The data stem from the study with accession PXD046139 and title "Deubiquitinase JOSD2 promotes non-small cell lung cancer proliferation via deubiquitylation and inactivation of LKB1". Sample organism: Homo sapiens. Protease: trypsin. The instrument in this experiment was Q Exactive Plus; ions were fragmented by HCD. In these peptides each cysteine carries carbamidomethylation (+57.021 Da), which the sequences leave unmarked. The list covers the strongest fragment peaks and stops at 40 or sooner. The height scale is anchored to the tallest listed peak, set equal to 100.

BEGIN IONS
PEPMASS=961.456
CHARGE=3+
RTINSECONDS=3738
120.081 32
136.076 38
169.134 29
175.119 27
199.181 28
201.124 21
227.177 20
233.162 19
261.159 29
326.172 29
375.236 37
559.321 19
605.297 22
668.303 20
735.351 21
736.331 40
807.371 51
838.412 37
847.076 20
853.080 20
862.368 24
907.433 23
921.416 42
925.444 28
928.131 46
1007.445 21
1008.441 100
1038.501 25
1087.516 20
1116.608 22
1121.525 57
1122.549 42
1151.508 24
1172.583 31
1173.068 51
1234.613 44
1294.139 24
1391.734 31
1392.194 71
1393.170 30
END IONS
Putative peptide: GHADSVTGLSLSSEGSYLLSNAMDN[Deamidated]TVR - 0.90
Molecular formula: C119H192N34O47S | Intensity explained: 48% | Protein: U5 small nuclear ribonucleoprotein 40 kDa protein (SNRNP40, Q96DI7) | Location: 233-260 | Organism: Homo sapiens | Residues whose order the peaks leave open: G1-T7, G8-L9, L11-Y17, D24-N25, T26-V27
Explained peaks: y1 (175.119), y3 (375.236), y5 (605.297), y6 (736.331), y7 (807.371), y8 (921.416), y9 (1008.441), y10 (1121.525), y11 (1234.613), b7 (668.303), b9 (838.412), b10 (925.444), b10-H2O (907.433), int. LL-CO (199.181), int. VT (201.124), int. LL (227.177), imm(Y) (136.076)